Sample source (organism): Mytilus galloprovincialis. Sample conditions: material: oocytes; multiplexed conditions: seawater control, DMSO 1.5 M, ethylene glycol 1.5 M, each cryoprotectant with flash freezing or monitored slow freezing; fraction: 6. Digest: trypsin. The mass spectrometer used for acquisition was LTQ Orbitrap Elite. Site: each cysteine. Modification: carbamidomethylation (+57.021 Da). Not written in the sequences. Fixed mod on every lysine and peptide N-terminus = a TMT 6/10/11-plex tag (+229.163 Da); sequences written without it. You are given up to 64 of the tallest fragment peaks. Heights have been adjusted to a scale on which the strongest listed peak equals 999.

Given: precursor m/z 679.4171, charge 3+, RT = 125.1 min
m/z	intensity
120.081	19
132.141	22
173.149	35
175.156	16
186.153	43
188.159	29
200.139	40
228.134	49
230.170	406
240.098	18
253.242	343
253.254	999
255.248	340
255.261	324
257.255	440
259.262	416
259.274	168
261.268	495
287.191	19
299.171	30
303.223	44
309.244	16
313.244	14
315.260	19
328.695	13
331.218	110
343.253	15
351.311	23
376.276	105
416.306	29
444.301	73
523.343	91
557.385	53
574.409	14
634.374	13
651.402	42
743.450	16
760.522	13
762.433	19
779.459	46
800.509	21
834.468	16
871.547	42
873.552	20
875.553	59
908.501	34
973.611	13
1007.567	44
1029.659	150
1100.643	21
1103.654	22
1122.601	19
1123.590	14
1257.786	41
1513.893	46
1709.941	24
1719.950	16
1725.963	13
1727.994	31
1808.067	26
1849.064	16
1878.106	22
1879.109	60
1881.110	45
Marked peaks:
mz,ion
120.081,imm(F)
230.170,intact tag
303.223,a1
331.218,b1
376.276,y1
416.306,a2
444.301,b2
523.343,y2
557.385,b3
634.374,y3-NH3
651.402,y3
762.433,y4-NH3
779.459,y4
908.501,y5
1007.567,y6
1029.659,b5
1122.601,y7
1257.786,b7
1513.893,b9
Putative peptide: TIIKDVEQQFK
Assignment confidence: 0.99
PTMs: only the fixed ones; Monoisotopic mass: 2035.2286 Da; Precursor error: +0.4 ppm; Intensity explained: 24%; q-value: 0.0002; Protein: DNA replication licensing factor MCM6 (MGAL_10B011533, A0A8B6CMK8); Residues: 157-167; Protein's organism: Mytilus galloprovincialis; Observed mass: 2035.229 Da; Order not fixed by the main ion series: none